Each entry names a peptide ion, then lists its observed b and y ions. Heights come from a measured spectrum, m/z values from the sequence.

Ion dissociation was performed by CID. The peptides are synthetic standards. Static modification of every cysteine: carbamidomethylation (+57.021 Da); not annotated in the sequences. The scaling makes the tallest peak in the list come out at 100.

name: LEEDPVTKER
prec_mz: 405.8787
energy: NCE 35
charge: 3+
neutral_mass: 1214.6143
productMz: [152.584, 175.119, 216.632, 243.134, 267.156, 304.162, 316.690, 372.177, 422.730, 432.257, 521.259, 533.304, 551.772, 584.256, 632.373, 683.325, 729.425, 784.372, 844.452, 912.467]
h: [5, 3, 10, 84, 3, 3, 1, 4, 1, 3, 1, 20, 100, 5, 1, 2, 6, 1, 1, 1]
label: ["y2^2", "y1", "y3^2", "b2", "y4^2", "y2", "y5^2", "b3", "y7^2", "y3", "b9^2", "y4", "y9^2", "b5", "y5", "b6", "y6", "b7", "y7", "b8"]

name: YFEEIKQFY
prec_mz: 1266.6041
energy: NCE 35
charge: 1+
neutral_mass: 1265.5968
productMz: [440.182, 457.208, 569.224, 585.303, 682.308, 698.387, 810.403, 827.430, 938.462, 956.472, 1085.530, 1103.541]
h: [6, 1, 23, 22, 27, 10, 11, 9, 77, 4, 100, 2]
label: ["b3", "y3", "b4", "y4", "b5", "y5", "b6", "y6", "b7", "y7", "b8", "y8"]

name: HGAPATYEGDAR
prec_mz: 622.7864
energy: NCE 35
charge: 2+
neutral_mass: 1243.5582
productMz: [175.119, 195.088, 246.156, 266.125, 268.135, 361.183, 363.178, 406.183, 414.188, 418.204, 434.215, 490.228, 500.212, 525.746, 535.262, 547.247, 554.257, 698.326, 710.310, 811.358, 827.368, 882.395, 884.390, 979.448, 999.417, 1050.485, 1070.454, 1107.506]
h: [1, 14, 13, 26, 1, 1, 1, 1, 1, 7, 2, 33, 1, 8, 2, 5, 2, 2, 4, 5, 6, 4, 1, 100, 17, 22, 2, 17]
label: ["y1", "b2", "y2", "b3", "b6^2", "y3", "b4", "y7^2", "b8^2", "y4", "b5", "y9^2", "b10^2", "y10^2", "b6", "y5", "y11^2", "b7", "y6", "y7", "b8", "y8", "b9", "y9", "b10", "y10", "b11", "y11"]